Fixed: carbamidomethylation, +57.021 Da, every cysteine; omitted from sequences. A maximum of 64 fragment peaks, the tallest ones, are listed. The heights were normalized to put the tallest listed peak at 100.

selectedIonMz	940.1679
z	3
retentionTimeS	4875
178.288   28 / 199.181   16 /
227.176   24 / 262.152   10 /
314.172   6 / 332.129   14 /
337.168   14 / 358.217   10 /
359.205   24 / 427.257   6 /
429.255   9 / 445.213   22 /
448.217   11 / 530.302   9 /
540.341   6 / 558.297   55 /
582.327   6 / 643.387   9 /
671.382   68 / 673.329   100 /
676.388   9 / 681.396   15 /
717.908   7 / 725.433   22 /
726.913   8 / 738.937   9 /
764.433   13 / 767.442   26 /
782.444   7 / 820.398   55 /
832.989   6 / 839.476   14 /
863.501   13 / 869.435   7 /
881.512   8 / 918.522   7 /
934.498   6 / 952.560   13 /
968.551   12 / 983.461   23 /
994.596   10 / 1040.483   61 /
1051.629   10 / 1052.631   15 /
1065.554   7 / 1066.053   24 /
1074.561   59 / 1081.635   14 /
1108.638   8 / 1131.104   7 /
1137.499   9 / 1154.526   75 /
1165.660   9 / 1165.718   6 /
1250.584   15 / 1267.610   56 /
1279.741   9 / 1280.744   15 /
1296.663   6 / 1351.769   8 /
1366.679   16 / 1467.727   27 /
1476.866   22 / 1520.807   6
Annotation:
  199.181 a2
  227.176 b2
  262.152 y2
  314.172 int. AEI
  332.129 int. MAE
  337.168 y6++
  358.217 b3
  429.255 b4
  445.213 int. IMAE
  448.217 y4
  530.302 a5
  558.297 b5
  582.327 int. PSLLGN
  643.387 a6
  671.382 b6
  673.329 y6
  820.398 y7
  869.435 y16++
  934.498 precursor-NH3+++
  968.551 b9
  983.461 y8
  1040.483 y9
  1065.554 y20-H2O++
  1066.053 y20-NH3++
  1074.561 y20++
  1081.635 b10
  1131.104 y21++
  1137.499 y10-NH3
  1154.526 y10
  1250.584 y11-NH3
  1267.610 y11
  1296.663 y24++
  1351.769 b13
  1366.679 y12
  1467.727 y13
Potential peptides:
1. IIMAEIPSLLGNVTVINGYFPQGESR: 0.99
Calculated mass: 2817.4735 Da
Mass error: +3.0 ppm
Cleavages seen: 17 of 25
Protein match: Exodeoxyribonuclease III (xthA, P09030)
Protein positions: 91-116
Protein's organism: Escherichia coli
Observed mass: 2817.482 Da
Order not fixed by the main ion series: P7-L9, G11-V13, P21-Q22, G23-E24, S25-R26

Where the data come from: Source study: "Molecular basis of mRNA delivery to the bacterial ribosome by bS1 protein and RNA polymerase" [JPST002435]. This one is from Escherichia coli. Recorded for this sample: fraction: peptide SEC fraction 6. For digestion, trypsin was used. MS instrument: Orbitrap Fusion Lumos | fragmentation: HCD.